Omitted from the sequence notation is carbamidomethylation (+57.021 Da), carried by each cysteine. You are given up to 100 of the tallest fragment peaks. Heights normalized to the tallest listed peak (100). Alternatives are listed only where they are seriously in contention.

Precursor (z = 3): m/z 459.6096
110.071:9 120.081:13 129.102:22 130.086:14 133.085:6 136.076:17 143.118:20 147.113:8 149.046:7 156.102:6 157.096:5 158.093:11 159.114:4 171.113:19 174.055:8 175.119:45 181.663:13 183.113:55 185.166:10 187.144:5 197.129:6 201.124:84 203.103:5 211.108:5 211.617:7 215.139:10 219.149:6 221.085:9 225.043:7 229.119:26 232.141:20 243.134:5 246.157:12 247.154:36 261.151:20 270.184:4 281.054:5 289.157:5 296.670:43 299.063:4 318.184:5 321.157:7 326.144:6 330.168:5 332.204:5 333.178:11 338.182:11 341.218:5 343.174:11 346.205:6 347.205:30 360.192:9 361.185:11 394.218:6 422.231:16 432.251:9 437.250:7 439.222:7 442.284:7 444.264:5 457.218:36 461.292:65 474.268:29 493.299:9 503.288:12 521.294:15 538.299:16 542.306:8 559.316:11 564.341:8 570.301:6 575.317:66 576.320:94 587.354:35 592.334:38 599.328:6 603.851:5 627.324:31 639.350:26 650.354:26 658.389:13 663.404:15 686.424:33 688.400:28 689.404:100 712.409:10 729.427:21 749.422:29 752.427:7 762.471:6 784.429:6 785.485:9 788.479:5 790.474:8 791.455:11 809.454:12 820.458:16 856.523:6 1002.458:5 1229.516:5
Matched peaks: immonium H 110.071; y1-NH3 158.093; y1 175.119; b4-NH3(2+) 203.103; b4(2+) 211.617; y2 232.141; b5(2+) 261.151; int(VAV) 270.184; b6(2+) 296.670; y3-H2O 343.174; b7(2+) 346.205; y3 361.185; b4 422.231; y4 474.268; a5 493.299; b5-H2O 503.288; b5 521.294; b11-H2O(2+) 564.341; y5 587.354; b6 592.334; y6 686.424; a8 762.471; y7 785.485; b8 790.474; y8 856.523
Matches: {"RAHGVAVVILEGR": "secure, 99%"}
Mass error: +1.6 ppm | Backbone bonds with an ion: 9 of 12 | Protein match: GMP reductase (guaB1, P9WKI3) | Location: 119-131 | Species: Mycobacterium tuberculosis | Neutral mass: 1375.807 Da | Order not shown by the fragments: R1-G4

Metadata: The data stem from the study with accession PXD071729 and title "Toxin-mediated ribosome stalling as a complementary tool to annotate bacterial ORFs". Taxon: Mycobacterium tuberculosis H37Rv. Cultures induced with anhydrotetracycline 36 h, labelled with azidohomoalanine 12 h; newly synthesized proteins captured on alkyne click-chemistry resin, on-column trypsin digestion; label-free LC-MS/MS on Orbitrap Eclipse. Digest: trypsin. The peptides were measured on Orbitrap Eclipse.